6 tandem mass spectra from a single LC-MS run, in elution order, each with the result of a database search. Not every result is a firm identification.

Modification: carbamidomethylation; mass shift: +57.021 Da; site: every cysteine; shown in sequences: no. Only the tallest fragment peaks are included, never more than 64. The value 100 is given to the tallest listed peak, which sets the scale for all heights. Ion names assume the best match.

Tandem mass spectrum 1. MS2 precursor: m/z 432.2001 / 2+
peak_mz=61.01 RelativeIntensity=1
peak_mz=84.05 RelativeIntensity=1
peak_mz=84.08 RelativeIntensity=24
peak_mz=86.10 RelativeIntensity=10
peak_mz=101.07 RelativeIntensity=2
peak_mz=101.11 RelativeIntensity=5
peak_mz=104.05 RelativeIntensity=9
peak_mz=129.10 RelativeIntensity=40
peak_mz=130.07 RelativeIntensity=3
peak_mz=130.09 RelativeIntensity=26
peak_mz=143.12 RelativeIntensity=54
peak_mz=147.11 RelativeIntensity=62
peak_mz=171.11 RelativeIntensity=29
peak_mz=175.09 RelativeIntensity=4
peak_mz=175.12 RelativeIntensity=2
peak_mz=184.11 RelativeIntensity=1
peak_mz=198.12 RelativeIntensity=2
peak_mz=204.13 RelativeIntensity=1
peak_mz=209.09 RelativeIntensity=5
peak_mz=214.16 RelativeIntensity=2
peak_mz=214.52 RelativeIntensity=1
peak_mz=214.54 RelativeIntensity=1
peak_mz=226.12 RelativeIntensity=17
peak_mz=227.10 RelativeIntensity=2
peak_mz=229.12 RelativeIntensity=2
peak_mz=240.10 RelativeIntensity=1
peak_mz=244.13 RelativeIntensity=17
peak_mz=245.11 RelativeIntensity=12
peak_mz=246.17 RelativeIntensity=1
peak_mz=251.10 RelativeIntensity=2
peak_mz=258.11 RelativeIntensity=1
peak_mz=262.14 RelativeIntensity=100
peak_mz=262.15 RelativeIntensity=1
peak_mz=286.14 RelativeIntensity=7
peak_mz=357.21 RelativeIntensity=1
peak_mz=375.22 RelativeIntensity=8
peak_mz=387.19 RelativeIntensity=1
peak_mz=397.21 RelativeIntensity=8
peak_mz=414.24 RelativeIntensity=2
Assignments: 84.05 (E-H2O immonium); 84.08 (K-NH3 immonium); 101.07 (Q immonium); 101.11 (K immonium); 104.05 (M immonium); 129.10 (y1-H2O); 130.09 (y1-NH3); 147.11 (y1); 175.09 (a2); 387.19 (y3-NH3)
Assignment: MAQEQEK, 40%

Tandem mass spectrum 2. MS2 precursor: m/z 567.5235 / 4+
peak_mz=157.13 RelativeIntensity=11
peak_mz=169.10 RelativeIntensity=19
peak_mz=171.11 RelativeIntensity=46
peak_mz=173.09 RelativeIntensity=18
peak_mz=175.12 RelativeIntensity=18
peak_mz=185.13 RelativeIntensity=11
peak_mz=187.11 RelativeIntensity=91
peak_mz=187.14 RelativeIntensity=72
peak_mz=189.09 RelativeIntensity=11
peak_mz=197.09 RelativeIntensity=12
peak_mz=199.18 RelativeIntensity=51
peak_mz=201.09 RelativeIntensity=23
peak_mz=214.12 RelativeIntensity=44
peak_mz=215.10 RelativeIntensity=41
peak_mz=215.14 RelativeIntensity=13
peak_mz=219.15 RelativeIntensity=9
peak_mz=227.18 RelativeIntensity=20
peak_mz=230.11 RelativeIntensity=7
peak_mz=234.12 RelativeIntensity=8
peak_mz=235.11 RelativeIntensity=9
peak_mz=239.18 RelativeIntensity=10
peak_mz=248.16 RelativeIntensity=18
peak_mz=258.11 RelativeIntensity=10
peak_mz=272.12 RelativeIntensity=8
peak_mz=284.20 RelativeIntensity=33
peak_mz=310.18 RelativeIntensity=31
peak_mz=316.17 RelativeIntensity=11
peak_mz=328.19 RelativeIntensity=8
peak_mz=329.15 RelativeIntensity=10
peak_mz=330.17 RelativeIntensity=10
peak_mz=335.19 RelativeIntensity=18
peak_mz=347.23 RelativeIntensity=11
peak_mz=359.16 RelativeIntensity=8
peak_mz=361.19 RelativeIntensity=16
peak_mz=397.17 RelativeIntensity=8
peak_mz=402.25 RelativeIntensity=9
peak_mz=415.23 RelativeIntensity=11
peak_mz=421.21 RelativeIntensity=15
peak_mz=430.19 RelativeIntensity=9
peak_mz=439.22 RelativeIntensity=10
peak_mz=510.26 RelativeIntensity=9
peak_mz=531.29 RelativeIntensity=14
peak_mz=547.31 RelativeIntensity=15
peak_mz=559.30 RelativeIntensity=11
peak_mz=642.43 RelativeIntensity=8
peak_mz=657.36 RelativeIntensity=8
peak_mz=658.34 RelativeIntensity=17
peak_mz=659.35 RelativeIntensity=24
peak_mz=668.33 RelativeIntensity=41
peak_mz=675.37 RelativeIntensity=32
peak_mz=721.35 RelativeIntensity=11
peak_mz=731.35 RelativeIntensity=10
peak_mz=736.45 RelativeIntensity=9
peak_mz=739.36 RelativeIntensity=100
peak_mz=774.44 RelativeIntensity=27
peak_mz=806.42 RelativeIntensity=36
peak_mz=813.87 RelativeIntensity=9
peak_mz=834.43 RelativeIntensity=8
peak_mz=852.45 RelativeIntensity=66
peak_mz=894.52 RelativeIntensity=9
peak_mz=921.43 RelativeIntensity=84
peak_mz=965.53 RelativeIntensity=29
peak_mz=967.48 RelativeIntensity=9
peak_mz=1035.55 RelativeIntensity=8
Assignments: 187.11 (a2); 197.09 (b2-H2O); 215.10 (b2); 248.16 (y2); 310.18 (b3-H2O); 328.19 (b3); 335.19 (y3); 731.35 (y6); 813.87 (y14^2+); 967.48 (y8)
Assignment: DVLLAEAAGCHYHVCHVSTK, 90%
Probably co-isolated: VNFVQAEVTK, charge 2, m/z 567.81; its peaks: 214.12 (b2); 347.23 (y3); 361.19 (b3); 547.31 (y5); 675.37 (y6); 774.44 (y7); 1035.55 (y9)

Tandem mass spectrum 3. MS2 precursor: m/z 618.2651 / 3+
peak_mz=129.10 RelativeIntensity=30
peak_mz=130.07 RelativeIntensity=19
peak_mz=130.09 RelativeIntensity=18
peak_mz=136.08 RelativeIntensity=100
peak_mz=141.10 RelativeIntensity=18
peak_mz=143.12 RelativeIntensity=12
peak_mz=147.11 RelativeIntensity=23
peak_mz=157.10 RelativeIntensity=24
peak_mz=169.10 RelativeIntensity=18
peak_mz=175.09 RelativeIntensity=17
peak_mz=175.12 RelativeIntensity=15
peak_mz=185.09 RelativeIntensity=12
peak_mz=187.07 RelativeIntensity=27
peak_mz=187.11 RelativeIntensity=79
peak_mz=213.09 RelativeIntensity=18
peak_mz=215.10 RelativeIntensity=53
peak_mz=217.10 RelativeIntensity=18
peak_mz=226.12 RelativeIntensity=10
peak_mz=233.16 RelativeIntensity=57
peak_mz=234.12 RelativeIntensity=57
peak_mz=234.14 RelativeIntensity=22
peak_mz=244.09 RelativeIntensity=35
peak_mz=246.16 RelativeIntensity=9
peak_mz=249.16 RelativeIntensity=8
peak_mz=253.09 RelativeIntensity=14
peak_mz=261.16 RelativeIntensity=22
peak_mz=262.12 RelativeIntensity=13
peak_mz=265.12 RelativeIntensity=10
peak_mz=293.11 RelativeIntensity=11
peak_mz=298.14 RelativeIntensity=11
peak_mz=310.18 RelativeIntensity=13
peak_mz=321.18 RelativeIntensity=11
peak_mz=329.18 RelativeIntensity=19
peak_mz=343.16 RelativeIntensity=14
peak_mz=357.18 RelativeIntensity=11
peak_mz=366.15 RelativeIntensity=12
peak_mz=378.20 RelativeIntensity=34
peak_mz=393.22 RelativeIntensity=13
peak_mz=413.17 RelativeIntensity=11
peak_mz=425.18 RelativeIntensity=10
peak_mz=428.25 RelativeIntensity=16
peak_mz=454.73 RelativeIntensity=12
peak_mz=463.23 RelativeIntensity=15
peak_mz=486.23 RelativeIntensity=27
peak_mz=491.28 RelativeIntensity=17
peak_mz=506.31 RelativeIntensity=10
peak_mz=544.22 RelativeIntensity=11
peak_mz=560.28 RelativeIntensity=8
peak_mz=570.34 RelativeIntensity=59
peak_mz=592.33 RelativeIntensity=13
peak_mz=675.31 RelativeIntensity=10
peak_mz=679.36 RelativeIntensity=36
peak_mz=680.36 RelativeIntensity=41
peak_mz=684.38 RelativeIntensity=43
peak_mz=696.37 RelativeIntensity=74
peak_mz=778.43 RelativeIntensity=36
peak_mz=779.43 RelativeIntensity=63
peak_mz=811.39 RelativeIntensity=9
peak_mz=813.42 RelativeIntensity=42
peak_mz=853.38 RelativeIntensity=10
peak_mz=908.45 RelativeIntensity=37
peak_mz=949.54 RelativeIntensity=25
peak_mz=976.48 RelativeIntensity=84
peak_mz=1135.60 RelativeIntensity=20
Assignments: 129.10 (y1-H2O); 130.09 (y1-NH3); 136.08 (Y immonium); 147.11 (y1); 234.12 (a2); 262.12 (b2); 310.18 (y2); 425.18 (b3); 853.38 (y6)
Assignment: NFYPAEDYHQDYYK, 90%
Probably co-isolated: VGEGIVSTIGSSK, charge 2, m/z 617.34; its peaks: 157.10 (b2); 234.14 (y2); 321.18 (y3); 343.16 (b4); 378.20 (y4); 491.28 (y5); 592.33 (y6); 679.36 (y7); 778.43 (y8)

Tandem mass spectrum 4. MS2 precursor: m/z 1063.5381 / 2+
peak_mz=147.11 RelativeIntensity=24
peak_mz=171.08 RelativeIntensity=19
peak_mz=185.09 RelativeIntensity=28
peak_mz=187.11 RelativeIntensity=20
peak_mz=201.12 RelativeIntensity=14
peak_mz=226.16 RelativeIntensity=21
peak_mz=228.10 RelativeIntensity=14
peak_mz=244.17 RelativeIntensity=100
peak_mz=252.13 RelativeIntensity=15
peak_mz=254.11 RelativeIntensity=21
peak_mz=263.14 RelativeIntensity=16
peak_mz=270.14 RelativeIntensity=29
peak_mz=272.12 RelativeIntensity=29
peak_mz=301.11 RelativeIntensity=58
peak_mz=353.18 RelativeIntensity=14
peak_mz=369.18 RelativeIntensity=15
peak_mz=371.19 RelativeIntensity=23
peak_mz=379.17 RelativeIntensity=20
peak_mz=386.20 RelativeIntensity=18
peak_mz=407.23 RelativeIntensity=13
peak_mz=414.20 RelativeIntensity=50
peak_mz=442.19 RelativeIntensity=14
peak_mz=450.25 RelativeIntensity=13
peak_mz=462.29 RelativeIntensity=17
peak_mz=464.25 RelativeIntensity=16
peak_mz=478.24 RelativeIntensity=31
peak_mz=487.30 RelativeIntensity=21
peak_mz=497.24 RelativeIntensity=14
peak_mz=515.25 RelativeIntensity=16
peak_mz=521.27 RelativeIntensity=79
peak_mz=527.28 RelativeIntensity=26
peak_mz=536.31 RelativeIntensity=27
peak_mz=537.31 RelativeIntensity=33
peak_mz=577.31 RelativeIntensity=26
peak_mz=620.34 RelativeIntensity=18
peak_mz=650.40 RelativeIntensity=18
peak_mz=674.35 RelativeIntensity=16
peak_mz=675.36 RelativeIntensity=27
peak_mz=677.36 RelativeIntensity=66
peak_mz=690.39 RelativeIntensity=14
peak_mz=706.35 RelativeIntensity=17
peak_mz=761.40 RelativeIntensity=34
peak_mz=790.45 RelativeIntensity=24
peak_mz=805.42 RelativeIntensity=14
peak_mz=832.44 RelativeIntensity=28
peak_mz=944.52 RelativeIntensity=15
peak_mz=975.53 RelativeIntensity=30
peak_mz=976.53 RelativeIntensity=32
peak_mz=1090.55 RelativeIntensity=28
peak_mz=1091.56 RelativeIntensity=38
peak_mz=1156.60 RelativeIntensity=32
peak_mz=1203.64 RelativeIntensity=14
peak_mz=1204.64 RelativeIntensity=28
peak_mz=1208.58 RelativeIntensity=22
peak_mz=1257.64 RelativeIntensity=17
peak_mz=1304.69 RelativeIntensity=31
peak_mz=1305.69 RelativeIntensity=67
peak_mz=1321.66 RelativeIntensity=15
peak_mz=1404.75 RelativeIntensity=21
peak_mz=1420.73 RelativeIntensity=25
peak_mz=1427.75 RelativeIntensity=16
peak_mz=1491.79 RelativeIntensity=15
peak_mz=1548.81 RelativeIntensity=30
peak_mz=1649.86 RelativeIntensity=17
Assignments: 147.11 (y1); 201.12 (a2); 462.29 (y4); 706.35 (b7); 761.40 (y7); 805.42 (b8); 832.44 (y8); 1208.58 (y11); 1321.66 (y12); 1420.73 (y13)
Assignment: DIPGSHVVIFNDAPSDTTIK, 90%

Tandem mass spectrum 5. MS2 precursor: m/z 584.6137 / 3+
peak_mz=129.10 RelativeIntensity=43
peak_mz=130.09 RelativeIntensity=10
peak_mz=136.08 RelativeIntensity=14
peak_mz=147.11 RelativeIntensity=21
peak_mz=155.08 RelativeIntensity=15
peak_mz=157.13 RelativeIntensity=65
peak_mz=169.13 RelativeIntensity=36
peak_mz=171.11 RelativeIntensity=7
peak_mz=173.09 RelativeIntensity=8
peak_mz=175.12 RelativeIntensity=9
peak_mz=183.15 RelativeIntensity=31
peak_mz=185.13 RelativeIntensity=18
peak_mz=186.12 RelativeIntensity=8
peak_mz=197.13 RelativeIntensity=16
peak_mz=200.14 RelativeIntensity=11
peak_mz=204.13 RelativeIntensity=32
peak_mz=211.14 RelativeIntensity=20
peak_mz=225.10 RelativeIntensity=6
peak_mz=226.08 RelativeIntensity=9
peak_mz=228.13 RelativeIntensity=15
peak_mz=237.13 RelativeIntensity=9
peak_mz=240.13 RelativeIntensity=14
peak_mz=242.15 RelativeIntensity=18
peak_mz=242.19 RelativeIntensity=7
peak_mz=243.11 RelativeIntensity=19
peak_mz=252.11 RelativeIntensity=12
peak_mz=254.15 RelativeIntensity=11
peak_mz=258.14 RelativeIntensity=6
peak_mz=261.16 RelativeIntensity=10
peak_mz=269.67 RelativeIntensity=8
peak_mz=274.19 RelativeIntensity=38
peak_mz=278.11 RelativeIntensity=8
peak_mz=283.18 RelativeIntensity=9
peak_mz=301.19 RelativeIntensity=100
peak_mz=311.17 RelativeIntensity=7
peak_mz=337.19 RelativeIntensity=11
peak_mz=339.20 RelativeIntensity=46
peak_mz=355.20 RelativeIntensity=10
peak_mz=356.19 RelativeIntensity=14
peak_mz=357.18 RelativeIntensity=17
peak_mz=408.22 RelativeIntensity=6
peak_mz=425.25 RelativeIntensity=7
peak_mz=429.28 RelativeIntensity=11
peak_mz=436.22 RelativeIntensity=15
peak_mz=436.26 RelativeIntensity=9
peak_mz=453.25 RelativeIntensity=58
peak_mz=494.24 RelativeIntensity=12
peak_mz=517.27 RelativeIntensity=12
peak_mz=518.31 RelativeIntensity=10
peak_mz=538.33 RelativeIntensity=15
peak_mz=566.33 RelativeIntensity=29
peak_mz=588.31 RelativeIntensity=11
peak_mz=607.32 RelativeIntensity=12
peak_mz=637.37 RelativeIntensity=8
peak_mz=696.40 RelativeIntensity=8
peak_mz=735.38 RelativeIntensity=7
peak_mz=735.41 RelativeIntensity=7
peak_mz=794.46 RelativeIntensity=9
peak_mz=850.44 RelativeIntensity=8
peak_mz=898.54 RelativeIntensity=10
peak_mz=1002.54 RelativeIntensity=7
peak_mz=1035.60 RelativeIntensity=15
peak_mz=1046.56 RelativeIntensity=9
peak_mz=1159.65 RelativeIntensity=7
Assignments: 175.12 (y1); 274.19 (y2); 453.25 (y9^2+); 517.27 (y5); 588.31 (y6); 735.38 (y7); 1002.54 (y10)
Assignment: DDMTTSVPGIFAAGDVR, 90%

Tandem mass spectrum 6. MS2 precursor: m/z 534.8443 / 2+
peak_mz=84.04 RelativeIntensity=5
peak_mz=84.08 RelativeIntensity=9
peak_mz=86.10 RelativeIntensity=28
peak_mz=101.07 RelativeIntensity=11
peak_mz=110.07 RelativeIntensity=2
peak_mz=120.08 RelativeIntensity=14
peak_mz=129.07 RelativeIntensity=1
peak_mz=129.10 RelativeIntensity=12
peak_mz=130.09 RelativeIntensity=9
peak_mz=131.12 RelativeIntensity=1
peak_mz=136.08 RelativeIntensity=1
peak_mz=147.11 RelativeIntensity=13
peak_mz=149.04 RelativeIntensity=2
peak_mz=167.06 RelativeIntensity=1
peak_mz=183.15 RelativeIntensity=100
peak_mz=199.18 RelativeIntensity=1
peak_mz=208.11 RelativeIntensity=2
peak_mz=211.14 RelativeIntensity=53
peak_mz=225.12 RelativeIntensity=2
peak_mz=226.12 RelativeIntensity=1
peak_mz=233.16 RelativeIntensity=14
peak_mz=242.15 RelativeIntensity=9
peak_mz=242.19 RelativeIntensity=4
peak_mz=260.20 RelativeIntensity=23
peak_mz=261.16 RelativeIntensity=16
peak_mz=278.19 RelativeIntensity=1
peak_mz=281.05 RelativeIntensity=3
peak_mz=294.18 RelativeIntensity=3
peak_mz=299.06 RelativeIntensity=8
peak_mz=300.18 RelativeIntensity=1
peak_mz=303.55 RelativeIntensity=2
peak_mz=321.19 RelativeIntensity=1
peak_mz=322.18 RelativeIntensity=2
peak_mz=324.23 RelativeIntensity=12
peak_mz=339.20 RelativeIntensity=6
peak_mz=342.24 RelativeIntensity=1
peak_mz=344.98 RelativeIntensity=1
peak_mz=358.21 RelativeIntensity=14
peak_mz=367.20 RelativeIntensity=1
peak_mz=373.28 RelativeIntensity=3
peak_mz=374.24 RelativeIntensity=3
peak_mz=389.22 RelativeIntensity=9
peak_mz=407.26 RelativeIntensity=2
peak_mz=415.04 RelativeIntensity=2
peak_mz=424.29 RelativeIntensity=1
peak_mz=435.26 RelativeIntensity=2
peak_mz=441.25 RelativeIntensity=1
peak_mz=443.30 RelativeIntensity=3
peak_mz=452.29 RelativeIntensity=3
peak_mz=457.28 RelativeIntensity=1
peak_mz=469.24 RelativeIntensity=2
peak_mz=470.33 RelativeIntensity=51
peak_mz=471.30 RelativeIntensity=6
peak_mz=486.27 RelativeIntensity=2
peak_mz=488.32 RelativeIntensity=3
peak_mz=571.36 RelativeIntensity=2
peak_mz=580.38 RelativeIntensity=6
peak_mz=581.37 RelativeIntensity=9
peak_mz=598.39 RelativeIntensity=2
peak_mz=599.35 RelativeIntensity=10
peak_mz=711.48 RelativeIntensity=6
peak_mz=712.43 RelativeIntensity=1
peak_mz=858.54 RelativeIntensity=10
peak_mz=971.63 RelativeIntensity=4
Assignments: 84.04 (Q-NH3 immonium); 84.08 (K-NH3 immonium); 86.10 (L/I immonium); 101.07 (Q immonium); 120.08 (F immonium); 129.10 (y1-H2O); 130.09 (y1-NH3); 147.11 (y1); 183.15 (a2); 211.14 (b2); 226.12 (int QP); 233.16 (int LF-CO); 242.15 (int LQ); 242.19 (y2-H2O); 260.20 (y2); 261.16 (int LF); 324.23 (int PIL); 339.20 (int LQP); 358.21 (b3); 373.28 (y3); 374.24 (int LFL); 389.22 (int FLQ); 443.30 (a4); 452.29 (int LQPI); 470.33 (y4); 471.30 (b4); 486.27 (int FLQP); 571.36 (a5); 581.37 (y5-NH3); 598.39 (y5); 599.35 (b5); 711.48 (y6); 858.54 (y7); 971.63 (y8)
Assignment: PLFLQPILK, 99%

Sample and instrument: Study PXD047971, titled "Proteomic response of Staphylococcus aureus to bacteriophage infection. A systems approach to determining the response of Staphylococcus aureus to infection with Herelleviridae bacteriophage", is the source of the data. The sample comes from Staphylococcus aureus. The sample: strain: SA191REV (sequence type 239); material: cells; medium: LB. enzyme=trypsin. These spectra were measured on Q Exactive HF.